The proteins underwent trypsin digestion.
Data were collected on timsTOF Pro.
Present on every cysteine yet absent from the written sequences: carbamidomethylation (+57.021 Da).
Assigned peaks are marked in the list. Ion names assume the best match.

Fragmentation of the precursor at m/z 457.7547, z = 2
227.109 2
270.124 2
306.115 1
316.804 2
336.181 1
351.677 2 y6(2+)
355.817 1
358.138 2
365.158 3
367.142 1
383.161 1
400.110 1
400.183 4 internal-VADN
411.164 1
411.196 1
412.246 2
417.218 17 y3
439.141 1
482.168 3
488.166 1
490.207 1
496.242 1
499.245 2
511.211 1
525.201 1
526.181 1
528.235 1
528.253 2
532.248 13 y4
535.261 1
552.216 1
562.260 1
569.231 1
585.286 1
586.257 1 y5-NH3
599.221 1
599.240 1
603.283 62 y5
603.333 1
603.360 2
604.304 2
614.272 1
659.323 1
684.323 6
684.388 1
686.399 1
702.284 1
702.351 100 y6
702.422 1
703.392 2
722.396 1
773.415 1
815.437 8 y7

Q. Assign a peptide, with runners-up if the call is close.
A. {"VLVADNQR": "almost certain"}

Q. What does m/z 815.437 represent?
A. m/z 815.437: y7, the last 7 residues (LVADNQR), charge 1+.